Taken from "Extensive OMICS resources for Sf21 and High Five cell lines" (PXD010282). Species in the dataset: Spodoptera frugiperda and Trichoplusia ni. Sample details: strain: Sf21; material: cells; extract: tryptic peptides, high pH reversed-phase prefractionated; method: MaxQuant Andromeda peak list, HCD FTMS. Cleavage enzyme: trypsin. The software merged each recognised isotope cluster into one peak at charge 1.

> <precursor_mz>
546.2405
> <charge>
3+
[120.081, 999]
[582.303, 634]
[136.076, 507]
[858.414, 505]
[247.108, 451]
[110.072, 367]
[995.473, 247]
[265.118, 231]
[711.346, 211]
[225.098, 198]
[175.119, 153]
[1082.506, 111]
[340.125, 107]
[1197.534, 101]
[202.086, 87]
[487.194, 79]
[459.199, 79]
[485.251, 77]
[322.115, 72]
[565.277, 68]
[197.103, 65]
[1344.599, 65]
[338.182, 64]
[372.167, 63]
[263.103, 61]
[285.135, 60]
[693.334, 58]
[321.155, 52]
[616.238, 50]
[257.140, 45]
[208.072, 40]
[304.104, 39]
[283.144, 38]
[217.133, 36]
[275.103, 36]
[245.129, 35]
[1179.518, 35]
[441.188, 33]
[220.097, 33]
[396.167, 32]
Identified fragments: {"y1": 175.119, "y2": 338.182, "y3": 485.251, "y4": 582.303, "y5": 711.346, "y6": 858.414, "y7": 995.473, "y8": 1082.506, "y9": 1197.534, "y10": 1344.599, "y2-NH3": 321.155, "y4-NH3": 565.277, "y4-NH3^2+": 283.144, "y5-H2O": 693.334, "y9-H2O": 1179.518, "b2-H2O": 275.103, "a2": 265.118, "int SH-CO": 197.103, "int PF-CO": 217.133, "int SH": 225.098, "int PF": 245.129, "int HF-CO": 257.140, "int FD": 263.103, "int HF": 285.135, "int DSH-H2O": 322.115, "int DSH": 340.125, "int SHF": 372.167, "int FDSH": 487.194, "H immonium": 110.072, "F immonium": 120.081, "Y immonium": 136.076}
Call: EYFDSHFEPFYR (prob. 99%)
Mods: none; Formula: C79H97N17O22; Cleavages seen: 10 of 11; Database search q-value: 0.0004; Measured neutral mass: 1635.700 Da; Order not shown by the fragments: E1-Y2